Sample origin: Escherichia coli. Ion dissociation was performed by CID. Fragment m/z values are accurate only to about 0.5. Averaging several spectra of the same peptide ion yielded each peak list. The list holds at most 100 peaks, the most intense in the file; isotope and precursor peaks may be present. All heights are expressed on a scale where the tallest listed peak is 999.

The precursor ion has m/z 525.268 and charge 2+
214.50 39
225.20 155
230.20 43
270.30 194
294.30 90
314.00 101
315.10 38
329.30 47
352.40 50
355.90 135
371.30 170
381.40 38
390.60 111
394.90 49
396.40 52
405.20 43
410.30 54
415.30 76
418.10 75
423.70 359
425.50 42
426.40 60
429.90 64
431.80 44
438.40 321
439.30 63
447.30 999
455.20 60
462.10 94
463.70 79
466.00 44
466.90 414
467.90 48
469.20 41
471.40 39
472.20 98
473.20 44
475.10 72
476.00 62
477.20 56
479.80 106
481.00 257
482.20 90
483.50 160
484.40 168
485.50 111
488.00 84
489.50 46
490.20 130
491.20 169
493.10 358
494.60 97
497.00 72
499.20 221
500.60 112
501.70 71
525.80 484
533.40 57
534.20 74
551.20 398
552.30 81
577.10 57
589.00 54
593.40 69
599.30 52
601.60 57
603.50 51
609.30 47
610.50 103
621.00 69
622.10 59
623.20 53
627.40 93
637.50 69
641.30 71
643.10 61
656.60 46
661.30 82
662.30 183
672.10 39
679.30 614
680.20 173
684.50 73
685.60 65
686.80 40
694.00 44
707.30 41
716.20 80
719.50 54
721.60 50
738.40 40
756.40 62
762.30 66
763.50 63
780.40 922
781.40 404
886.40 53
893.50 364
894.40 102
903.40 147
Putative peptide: GVITQQEM(ox)K (very strong)
Modified residues: oxidation on M8
Chemical formula: C43H76N12O16S
Residues the ladder does not order: G1-V2
Interpreted peaks: 294.30 -> y2+ +M(ox)K; 551.20 -> y4+ +QE; 679.30 -> y5+ +Q; 780.40 -> y6+ +T; 390.60 -> y6++; 893.50 -> y7+ +I; 447.30 -> y7++; 270.30 -> b3+ +GVI; 371.30 -> b4+ +T; 499.20 -> b5+ +Q; 627.40 -> b6+ +Q; 756.40 -> b7+ +E; 903.40 -> b8+ +M(ox); 405.20 -> y3-H2O+; 534.20 -> y4-NH3+; 661.30 -> y5-H2O+; 662.30 -> y5-NH3+; 738.40 -> b7-H2O+; 886.40 -> b8-NH3+; 552.30 -> y4+ 13C; 680.20 -> y5+ 13C; 781.40 -> y6+ 13C; 894.40 -> y7+ 13C